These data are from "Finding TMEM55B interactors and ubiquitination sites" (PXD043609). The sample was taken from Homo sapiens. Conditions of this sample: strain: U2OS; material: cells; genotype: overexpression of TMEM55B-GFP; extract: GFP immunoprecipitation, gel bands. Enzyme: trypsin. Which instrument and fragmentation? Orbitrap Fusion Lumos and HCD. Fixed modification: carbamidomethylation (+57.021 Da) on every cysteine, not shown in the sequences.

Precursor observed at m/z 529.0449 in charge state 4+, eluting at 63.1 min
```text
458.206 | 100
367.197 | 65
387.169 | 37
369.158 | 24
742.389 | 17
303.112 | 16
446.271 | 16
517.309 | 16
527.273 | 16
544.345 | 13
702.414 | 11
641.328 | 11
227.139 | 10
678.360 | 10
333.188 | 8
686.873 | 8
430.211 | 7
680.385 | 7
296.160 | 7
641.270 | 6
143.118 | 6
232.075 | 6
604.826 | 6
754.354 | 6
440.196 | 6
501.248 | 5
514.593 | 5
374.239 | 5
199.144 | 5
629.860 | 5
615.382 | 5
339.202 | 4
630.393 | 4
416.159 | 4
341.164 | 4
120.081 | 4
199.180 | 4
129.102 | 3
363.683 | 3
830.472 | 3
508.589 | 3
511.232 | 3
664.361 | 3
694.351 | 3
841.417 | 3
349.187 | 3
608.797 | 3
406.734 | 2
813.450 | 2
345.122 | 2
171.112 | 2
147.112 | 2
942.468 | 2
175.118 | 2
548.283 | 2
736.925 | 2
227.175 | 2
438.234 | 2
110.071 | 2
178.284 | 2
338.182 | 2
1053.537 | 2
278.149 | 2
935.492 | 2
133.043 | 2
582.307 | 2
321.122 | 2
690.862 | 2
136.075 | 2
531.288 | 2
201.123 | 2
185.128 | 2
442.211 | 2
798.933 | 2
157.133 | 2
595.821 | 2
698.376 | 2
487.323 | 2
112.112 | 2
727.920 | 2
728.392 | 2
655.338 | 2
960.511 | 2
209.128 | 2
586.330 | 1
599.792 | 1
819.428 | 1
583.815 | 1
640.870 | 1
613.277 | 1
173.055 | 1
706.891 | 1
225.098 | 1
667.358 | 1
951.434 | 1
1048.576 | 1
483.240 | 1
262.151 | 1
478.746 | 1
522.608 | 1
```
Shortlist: {"VKEILQCHSLFQIALASR": "confident"}
Modifications: only the fixed ones; Formula: C94H157N27O26S; Calculated mass: 2112.1514 Da; Mass error: -0.4 ppm; Share of listed intensity explained: 18%; Source protein: Rho guanine nucleotide exchange factor 10 (ARHGEF10, O15013); Residues: 471-488; Protein's organism: Homo sapiens; Precursor neutral mass: 2112.150 Da
Identified fragments: 175.12 is y1+, 262.15 is y2+, 333.19 is y3+, 446.27 is y4+, 517.31 is y5+, 630.39 is y6+, 548.28 is b9++, 604.83 is b10++, 678.36 is b11++, 742.39 is b12++, 798.93 is b13++, 339.20 is b3-H2O+, 227.14 is b4-NH3++, 595.82 is b10-H2O++, 110.07 is immonium H, 120.08 is immonium F, 133.04 is immonium C(cam)